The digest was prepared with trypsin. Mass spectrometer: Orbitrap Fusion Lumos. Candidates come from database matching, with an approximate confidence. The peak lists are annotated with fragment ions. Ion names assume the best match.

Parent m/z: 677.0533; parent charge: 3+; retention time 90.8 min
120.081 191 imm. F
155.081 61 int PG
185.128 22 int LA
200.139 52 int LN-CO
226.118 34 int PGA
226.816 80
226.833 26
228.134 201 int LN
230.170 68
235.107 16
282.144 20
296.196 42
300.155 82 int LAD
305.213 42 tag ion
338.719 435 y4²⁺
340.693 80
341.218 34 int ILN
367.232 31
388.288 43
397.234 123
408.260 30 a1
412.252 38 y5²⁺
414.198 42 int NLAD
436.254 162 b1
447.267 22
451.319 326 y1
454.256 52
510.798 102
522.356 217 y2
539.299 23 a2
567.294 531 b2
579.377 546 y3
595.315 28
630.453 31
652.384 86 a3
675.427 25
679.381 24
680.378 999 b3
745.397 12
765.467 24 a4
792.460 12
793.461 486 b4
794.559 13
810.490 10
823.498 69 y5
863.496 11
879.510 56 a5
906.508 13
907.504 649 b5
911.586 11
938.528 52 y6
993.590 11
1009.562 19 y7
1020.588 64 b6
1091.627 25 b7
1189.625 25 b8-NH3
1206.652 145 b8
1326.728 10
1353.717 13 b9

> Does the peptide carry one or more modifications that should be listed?
Yes, the peptide has a TMTpro tag on the N-terminus and a TMTpro tag on K13.

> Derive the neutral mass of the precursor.
That works out to 2028.138 Da: (m/z − 1.00728) × 3.

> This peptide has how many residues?
Peptide length = 13 residues.

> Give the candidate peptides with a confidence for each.
[TMTpro]-MMILNLADFPGAK[TMTpro], almost certain, 99%

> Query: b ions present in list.
b1, b2, b3, b4, b5, b6, b7, b8 and b9.

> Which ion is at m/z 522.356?
m/z 522.356, ion y2, the last 2 residues (AK), charge 1+.

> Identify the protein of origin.
Lipoprotein (Bd2371, Q6MKL7), residues 86 to 98.

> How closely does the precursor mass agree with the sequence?
Calculated m/z 677.0539 implies an error of -0.8 ppm.